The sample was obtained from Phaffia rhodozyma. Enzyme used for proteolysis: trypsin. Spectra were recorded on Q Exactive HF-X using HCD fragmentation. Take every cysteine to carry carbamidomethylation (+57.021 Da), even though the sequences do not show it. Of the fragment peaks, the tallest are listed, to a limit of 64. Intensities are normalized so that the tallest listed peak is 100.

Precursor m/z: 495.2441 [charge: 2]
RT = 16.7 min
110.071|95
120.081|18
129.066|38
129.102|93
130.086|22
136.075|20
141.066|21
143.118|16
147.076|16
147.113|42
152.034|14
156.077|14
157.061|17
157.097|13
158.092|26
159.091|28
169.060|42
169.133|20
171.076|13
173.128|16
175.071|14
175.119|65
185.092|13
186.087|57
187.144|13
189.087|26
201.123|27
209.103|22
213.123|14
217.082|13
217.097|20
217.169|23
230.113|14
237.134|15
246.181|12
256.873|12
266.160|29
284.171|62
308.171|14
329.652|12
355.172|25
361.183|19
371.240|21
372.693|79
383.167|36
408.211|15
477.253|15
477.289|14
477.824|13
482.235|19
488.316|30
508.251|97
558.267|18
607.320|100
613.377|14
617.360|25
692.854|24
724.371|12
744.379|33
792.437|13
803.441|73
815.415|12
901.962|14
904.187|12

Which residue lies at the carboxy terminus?
It is arginine (R).

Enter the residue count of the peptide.
9 residues long.

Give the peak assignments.
immonium H 110.071 | immonium F 120.081 | a2 147.076 | b2-H2O 157.061 | y1-NH3 158.092 | b2 175.071 | y1 175.119 | AHV internal 308.171 | a4 355.172 | y3 361.183 | y6++ 372.693 | b4 383.167 | y7++ 408.211 | b5 482.235 | y4 508.251 | y5 607.320 | y6 744.379 | y7 815.415

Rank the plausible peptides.
SSAHVFGER
Match confidence: 99%

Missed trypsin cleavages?
There are none.